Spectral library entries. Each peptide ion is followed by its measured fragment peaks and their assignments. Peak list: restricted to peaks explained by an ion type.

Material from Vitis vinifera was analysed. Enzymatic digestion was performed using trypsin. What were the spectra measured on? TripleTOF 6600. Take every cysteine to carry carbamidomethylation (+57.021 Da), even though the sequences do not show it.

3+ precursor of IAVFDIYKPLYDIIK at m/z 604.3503
#1 120.079;446 = Imm-F
#2 129.102;628 = y1-18
#3 136.074;102 = Imm-Y
#4 143.118;172 = int AV-28
#5 147.112;301 = y1
#6 157.132;736 = a2
#7 171.112;134 = int AV
#8 185.127;671 = b2
#9 242.188;70 = y2-18
#10 284.199;38 = b3
#11 292.161;191 = int YK
#12 362.169;244 = int VFD
#13 373.283;70 = y3
#14 376.183;70 = int FDI
#15 488.306;134 = y4
#16 502.294;70 = int IYKP
#17 651.362;70 = y5
#18 690.914;210 = y11^2
#19 715.405;102 = int PLYDII
#20 764.432;535 = y6
#21 813.959;819 = y13^2
#22 843.504;70 = y7-18
#23 849.485;819 = y14^2
#24 861.503;999 = y7
#25 989.602;362 = y8
#26 990.622;70 = y8 iso1
#27 1152.643;191 = y9
#28 1438.751;70 = b12
Estimated probability: 0.99